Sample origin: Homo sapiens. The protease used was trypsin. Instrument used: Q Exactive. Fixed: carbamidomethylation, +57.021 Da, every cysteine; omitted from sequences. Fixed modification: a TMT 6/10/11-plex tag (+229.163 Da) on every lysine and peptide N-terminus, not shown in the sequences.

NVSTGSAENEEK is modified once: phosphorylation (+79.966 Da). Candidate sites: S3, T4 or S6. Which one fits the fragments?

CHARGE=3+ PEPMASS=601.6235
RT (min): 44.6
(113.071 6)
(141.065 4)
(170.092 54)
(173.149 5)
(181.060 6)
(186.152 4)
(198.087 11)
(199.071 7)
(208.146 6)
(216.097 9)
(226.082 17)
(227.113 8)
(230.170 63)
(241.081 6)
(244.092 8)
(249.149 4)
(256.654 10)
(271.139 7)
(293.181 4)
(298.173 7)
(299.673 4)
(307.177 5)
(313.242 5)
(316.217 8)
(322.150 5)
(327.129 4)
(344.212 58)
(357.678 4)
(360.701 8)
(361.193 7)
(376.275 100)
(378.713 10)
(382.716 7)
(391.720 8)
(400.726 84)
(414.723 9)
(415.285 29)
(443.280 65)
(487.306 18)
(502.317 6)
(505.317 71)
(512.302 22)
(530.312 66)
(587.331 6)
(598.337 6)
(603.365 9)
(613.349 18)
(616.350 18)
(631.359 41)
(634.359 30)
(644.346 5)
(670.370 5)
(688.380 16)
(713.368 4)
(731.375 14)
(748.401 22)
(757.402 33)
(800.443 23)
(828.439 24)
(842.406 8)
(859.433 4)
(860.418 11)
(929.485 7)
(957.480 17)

b4 at 631.359 and b5 at 688.380: consistent with S6, not with T4. The signal assigned to b3 at 530.312, b4 at 631.359 and b5 at 688.380 is compatible with S6 and not with S3. Site = S6; peptide = NVSTGS(+79.97)AENEEK.

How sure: almost certain
Peaks accounted for: 216.10: int(EN-28), 226.08: int(EN-18), 230.17: whole tag, 244.09: int(EN), 316.22: a1, 344.21: b1, 376.28: y1, 415.29: a2, 443.28: b2, 487.31: y2-18, 502.32: a3, 505.32: y2, 512.30: b3-18, 530.31: b3, 603.37: a4, 613.35: b4-18, 616.35: y3-18, 631.36: b4, 634.36: y3, 670.37: b5-18, 688.38: b5, 731.38: y4-17, 748.40: y4, 757.40: b6-98, 828.44: b7-98, 859.43: y5-18, 860.42: y5-17, 957.48: b8-98